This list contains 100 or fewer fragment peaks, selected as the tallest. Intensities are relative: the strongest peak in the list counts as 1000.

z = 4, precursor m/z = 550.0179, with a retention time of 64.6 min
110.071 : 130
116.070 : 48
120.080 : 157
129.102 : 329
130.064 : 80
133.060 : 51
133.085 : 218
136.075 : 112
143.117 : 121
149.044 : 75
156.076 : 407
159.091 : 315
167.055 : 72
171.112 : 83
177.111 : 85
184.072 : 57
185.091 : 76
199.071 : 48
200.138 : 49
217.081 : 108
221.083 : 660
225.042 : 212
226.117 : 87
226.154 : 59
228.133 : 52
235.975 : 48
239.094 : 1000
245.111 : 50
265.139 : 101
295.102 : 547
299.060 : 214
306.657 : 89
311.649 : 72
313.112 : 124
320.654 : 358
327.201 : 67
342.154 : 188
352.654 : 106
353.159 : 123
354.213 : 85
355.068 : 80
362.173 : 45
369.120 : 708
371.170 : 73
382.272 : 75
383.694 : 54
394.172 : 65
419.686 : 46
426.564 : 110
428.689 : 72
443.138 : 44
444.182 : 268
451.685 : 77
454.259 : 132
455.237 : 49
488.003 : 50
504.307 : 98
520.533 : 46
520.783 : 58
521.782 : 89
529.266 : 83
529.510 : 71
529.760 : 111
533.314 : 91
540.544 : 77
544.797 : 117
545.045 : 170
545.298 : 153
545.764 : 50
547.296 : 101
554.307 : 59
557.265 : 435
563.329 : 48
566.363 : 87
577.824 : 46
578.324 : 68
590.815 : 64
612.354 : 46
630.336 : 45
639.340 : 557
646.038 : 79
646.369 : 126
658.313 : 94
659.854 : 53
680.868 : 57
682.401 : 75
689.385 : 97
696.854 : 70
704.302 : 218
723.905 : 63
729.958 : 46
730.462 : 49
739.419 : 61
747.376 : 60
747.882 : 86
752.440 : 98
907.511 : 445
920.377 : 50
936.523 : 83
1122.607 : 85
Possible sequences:
  DGRDIM(+15.99)TDPSWPQKVIWH - 0.99
Mods: oxidation on M6
Elemental formula: C98H145N27O29S
Calculated monoisotopic mass: 2196.0422 Da
Backbone bonds with an ion: 13 of 17
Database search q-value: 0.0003
From protein: Collagen alpha-1(XV) chain (COL15A1, P39059)
Residues: 1308-1325
Protein's organism: Homo sapiens
Observed mass: 2196.042 Da
Order not shown by the fragments: D1-D4, P12-Q13
Peak assignments: 110.07 imm H | 156.08 y1 | 159.09 imm W | 342.15 y2 | 352.65 b6(2+) | 353.16 internal PSW-18 | 354.21 internal PQK | 362.17 internal IM(+15.99)T | 371.17 internal PSW | 394.17 b7-18(2+) | 426.56 y10(3+) | 444.18 b4 | 451.69 b8-18(2+) | 454.26 y7(2+) | 455.24 y3 | 545.76 p-17(4+) | 547.30 y8(2+) | 554.31 y4 | 557.27 b5 | 566.36 internal PQKVI | 590.82 y9(2+) | 630.34 y10-18(2+) | 639.34 y10(2+) | 682.40 y5 | 696.85 y11(2+) | 704.30 b6 | 747.38 y12(2+) | 747.88 y12(2+) iso1 | 752.44 internal PQKVIW | 907.51 y7 | 920.38 b8

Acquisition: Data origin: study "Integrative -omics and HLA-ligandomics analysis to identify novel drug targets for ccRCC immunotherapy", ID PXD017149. The sample comes from Homo sapiens. Sample details: material: tumor tissue; clinical group: clear cell renal cell carcinoma; extract: HLA class II peptides (Tü39 and L243 immunoprecipitation). A protease was not used on the sample before the peptides were measured. MS2 spectra: HCD, acquired on LTQ Orbitrap.